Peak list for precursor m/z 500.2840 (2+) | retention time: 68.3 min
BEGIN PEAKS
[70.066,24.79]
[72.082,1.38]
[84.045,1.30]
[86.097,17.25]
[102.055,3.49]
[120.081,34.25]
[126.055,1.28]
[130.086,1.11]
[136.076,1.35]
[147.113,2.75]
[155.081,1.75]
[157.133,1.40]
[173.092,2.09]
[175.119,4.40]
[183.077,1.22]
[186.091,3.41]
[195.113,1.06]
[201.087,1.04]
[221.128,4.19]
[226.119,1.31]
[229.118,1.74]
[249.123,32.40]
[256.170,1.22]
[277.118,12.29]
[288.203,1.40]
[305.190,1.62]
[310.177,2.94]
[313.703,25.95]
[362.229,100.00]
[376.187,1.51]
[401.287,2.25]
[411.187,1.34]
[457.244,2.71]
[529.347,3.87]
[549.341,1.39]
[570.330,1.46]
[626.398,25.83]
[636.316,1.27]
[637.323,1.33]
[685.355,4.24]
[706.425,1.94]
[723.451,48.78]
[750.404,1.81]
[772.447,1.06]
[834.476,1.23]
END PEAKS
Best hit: FEPPQLLR, 0.99
PTMs: none | Calculated mass: 998.5549 Da | Mass error: -1.5 ppm | Bonds covered: 6 of 7 | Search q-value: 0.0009 | Order not shown by the fragments: F1-E2
Peak assignments: 362.229 y6++; 723.451 y6+; 120.081 imm F; 249.123 a2+; 313.703 y5++; 626.398 y5+; 70.066 imm P; 86.097 imm L/I; 277.118 b2+; 175.119 y1+; 529.347 y4+; 102.055 imm E; 401.287 y3+; 706.425 y6-NH3+; 305.190 y5-NH3++; 288.203 y2+; 549.341 PPQLL internal; 226.119 PQ internal; 84.045 imm E-H2O; 834.476 y7-H2O+; 195.113 PP internal

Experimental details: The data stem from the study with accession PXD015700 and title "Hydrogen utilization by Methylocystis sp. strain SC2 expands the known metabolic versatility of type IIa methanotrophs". Organism(s): Methylocystis hydrogenophila. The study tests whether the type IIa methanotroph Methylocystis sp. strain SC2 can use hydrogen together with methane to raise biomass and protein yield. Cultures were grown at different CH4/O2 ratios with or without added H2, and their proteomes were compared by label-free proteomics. Conditions of this sample: strain: SC2; material: cells. Proteins were digested with trypsin. Measurements were performed with Q Exactive as the instrument.